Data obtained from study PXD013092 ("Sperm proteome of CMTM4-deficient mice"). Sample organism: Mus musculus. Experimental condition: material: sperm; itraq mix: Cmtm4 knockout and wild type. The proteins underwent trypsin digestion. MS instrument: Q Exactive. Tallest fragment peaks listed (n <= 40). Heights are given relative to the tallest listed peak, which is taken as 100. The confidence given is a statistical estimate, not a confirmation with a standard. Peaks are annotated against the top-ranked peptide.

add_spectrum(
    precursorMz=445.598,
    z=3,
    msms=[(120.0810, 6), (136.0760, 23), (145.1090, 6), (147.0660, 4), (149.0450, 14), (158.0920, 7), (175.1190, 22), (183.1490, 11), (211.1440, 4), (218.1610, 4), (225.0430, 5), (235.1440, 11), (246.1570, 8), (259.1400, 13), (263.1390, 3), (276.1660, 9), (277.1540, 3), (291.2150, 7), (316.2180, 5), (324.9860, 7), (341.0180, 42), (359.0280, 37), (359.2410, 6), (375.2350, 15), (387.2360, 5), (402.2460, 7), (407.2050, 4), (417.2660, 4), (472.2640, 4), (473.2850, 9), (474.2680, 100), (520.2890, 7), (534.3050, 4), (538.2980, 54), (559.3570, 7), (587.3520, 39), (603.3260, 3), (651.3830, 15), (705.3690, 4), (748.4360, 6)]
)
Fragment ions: 175.1190: y1, 276.1660: y2, 375.2350: y3, 538.2980: y4, 651.3830: y5, 748.4360: y6, 246.1570: b1, 359.2410: b2, 474.2680: b3, 587.3520: b4, 158.0920: y1-NH3, 259.1400: y2-NH3, 520.2890: y4-H2O, 218.1610: a1, 559.3570: a4, 183.1490: int LP-CO, 211.1440: int LP, 235.1440: int YV-CO, 263.1390: int YV, 277.1540: int IY, 136.0760: Imm-Y, 145.1090: cleaved tag
Top hit: (+144.10)-TLDLPIYVTR (confidence 0.99)
Mods: an iTRAQ 4-plex tag on the N-terminus | Formula: C59[13C]3H103N14[15N]O17 | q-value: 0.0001 | Measured neutral mass: 1333.772 Da | Residues whose order the peaks leave open: none